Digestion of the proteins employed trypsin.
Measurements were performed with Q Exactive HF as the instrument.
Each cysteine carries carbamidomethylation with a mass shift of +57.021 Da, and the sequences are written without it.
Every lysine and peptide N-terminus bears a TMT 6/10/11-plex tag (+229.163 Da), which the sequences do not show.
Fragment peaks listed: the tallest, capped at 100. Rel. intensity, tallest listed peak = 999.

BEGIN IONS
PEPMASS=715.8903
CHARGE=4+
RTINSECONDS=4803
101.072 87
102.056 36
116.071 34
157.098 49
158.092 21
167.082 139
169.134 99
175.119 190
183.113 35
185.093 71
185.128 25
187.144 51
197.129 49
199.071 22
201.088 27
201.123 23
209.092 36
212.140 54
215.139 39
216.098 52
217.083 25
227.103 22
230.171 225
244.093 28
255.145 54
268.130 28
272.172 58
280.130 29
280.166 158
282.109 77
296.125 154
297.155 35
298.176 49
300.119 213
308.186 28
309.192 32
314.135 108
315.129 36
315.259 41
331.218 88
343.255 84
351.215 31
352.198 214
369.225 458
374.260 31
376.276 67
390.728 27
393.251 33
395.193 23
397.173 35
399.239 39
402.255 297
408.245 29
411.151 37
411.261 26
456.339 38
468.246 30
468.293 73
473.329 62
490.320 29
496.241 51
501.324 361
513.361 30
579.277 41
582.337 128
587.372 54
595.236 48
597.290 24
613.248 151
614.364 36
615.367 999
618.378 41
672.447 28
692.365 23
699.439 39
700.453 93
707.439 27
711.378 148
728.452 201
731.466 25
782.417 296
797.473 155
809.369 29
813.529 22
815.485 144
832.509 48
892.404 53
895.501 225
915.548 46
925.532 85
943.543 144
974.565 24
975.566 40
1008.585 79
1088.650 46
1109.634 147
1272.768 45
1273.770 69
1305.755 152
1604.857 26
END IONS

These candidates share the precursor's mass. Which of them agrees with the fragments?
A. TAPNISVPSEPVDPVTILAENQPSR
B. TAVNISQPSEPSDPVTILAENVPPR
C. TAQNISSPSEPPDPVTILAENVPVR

B, that is, TAVNISQPSEPSDPVTILAENVPPR.

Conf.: very high
Labelled peaks:
175.119,y1
272.172,y2
369.225,y3
468.293,y4
582.337,y5
711.378,y6
782.417,y7
895.501,y8
1008.585,y9
1109.634,y10
1305.755,y12
1604.857,y15
331.218,b1
402.255,b2
501.324,b3
615.367,b4
728.452,b5
815.485,b6
943.543,b7
158.092,y1-NH3
255.145,y2-NH3
351.215,y3-H2O
352.198,y3-NH3
797.473,b6-H2O
925.532,b7-H2O
374.260,a2
473.329,a3
587.372,a4
700.453,a5
915.548,a7
157.098,int(PS-CO)
167.082,int(PS-H2O)
169.134,int(PV-CO)
183.113,int(IS-H2O)
185.093,int(PS)
185.128,int(LA)
187.144,int(TI-CO)
197.129,int(PV)
199.071,int(SE-H2O)
201.088,int(AE)
201.123,int(IS)
209.092,int(EP-H2O)
215.139,int(TI)
216.098,int(SQ)
217.083,int(SE)
227.103,int(EP)
244.093,int(EN)
280.166,int(PVT-H2O)
282.109,int(PSD-H2O)
296.125,int(PSE-H2O)
298.176,int(PVT)
300.119,int(PSD)
314.135,int(PSE)
315.129,int(AEN)
397.173,int(PSDP)
411.261,int(PVTI)
496.241,int(PSDPV)
597.290,int(PSDPVT)
613.248,int(PSEPSD)
101.072,immonium Q
102.056,immonium E
230.171,intact tag
Probably mixed in: LLGWIQNK/2 at m/z 715.45, with y1 376.276, b2 456.339, y2 490.320, b3 513.361, y3 618.378, b4 699.439, y4 731.466, y6 974.565